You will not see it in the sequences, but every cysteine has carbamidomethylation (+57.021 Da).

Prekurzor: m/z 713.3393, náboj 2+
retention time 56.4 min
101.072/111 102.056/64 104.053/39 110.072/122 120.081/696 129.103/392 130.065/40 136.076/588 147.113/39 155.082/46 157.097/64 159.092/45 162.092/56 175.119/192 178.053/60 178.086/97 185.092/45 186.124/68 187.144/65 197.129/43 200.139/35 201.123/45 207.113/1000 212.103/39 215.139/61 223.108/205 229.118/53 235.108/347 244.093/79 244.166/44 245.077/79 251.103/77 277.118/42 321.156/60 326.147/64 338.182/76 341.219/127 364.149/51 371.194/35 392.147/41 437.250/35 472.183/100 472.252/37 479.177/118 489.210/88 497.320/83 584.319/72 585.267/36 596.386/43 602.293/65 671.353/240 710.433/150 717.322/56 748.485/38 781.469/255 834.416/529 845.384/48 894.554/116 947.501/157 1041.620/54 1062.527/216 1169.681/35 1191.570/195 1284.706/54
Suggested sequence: SFEDIYSFVYR
Posterior probability: 99%
Close rivals: n/a
Modified residues: none
Theoretical neutral mass: 1424.6612 Da
Bonds covered: 9 of 10
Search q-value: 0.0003
Order not shown by the fragments: S1-F2
Peak assignments:
- imm. E, 102.056
- imm. F, 120.081
- imm. Y, 136.076
- y1, 175.119
- internal-DI-CO, 201.123
- a2, 207.113
- internal-YS-CO, 223.108
- internal-DI, 229.118
- b2, 235.108
- internal-ED, 245.077
- internal-YS, 251.103
- internal-FE, 277.118
- y2-NH3, 321.156
- y2, 338.182
- b3, 364.149
- internal-FED, 392.147
- y3, 437.250
- b4, 479.177
- y4, 584.319
- y5, 671.353
- y6, 834.416
- y7, 947.501
- y8, 1062.527
- y9, 1191.570

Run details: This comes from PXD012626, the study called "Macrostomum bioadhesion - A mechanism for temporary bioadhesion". Material from Macrostomum lignano was analysed. Sample conditions: strain: DV1; material: tail tissue; extract: deglycosylated. Digestion of the proteins employed trypsin. Recorded with HCD fragmentation (instrument: Q Exactive).